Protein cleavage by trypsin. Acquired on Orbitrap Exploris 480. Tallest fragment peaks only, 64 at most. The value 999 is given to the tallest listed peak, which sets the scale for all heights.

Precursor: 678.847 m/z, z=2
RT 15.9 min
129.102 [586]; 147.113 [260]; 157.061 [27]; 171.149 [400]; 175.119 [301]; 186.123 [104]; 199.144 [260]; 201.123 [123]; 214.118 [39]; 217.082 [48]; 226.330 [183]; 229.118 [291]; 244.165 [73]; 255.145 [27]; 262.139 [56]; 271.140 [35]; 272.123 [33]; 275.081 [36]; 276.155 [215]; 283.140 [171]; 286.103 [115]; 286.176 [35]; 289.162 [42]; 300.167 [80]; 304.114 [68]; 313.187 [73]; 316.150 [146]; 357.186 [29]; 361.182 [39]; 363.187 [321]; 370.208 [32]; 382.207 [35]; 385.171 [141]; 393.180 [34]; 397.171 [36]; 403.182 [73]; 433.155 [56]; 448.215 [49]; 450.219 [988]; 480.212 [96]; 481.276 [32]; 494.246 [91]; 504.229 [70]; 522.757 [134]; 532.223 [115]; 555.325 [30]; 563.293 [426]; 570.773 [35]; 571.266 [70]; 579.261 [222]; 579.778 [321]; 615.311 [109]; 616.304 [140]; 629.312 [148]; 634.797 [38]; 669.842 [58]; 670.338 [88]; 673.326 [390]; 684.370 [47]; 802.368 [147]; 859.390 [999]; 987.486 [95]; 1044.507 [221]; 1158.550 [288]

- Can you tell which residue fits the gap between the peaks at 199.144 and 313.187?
  Observed difference: 114.043. Matching residue: asparagine (N). Residue mass: 114.043.

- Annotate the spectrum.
  a2 at 171.149 | y1 at 175.119 | int. GK at 186.123 | b2 at 199.144 | int. VN at 214.118 | int. VNG at 271.140 | int. NGK at 300.167 | b3 at 313.187 | int. NGKG at 357.186 | y3 at 361.182 | b4 at 370.208 | y4 at 448.215 | b5-NH3 at 481.276 | y10++ at 494.246 | y11++ at 522.757 | b6 at 555.325 | y12-H2O++ at 570.773 | y12-NH3++ at 571.266 | y12++ at 579.778 | y6 at 616.304 | y13++ at 629.312 | p-H2O++ at 669.842 | p-NH3++ at 670.338 | y7 at 673.326 | b7 at 684.370 | y8 at 802.368 | y9 at 859.390 | y10 at 987.486 | y11 at 1044.507 | y12 at 1158.550

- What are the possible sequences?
  VVNGKGEGPASADR [0.99]

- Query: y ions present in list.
  y1, y3, y4, y6, y7, y8, y9, y10, y11, y12 and y13.

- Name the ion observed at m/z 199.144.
  mz=199.144; ion=b2; description=the first 2 residues (VV), charge 1+